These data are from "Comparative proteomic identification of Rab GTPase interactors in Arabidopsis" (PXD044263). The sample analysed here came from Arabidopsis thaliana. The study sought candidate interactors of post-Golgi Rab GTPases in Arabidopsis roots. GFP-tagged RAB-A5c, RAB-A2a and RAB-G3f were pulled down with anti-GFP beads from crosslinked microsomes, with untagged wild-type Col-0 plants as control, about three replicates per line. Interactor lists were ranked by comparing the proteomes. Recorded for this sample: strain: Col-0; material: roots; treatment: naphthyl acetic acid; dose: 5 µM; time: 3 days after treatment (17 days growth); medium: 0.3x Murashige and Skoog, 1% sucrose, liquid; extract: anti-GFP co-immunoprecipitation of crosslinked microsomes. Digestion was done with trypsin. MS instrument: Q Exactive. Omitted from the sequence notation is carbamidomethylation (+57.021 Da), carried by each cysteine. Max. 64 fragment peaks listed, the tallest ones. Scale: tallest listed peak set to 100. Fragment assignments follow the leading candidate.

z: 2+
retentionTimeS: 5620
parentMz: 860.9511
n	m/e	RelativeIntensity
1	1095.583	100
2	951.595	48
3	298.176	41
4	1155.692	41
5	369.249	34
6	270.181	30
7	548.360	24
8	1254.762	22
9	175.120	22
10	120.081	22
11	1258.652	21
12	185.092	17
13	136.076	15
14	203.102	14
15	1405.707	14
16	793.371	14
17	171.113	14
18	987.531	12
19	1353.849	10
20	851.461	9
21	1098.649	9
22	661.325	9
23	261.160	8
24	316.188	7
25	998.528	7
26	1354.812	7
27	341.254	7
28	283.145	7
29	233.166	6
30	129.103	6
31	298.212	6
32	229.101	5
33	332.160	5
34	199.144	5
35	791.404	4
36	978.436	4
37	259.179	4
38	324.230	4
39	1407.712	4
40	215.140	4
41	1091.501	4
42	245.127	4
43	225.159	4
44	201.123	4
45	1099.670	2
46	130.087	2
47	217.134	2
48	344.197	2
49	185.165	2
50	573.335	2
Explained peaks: imm F = 120.081, imm Y = 136.076, y1 = 175.120, b2-H2O = 185.092, b2 = 203.102, TI internal = 215.140, PF-CO internal = 217.134, IF-CO internal = 233.166, PF internal = 245.127, IF internal = 261.160, b3-H2O = 298.176, b3 = 316.188, PFS internal = 332.160, y4 = 548.360, y7 = 851.461, y8 = 998.528, y9 = 1095.583, y10 = 1258.652, y11 = 1405.707
Proposed sequence: TTIFYPFSTDFILR, 0.99
Modified residues: none | Error: +0.3 ppm | Matched intensity: 51% | Backbone bonds with an ion: 8 of 13 | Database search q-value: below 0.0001 | Neutral mass: 1719.888 Da | Residues whose order the peaks leave open: S8-D10, F11-L13
Looks chimeric with: VAVVVVGFPATPLLLAR [z=2] - b2 = 171.113, b3 = 270.181, b4 = 369.249, y9 = 951.595, y11 = 1155.692, y12 = 1254.762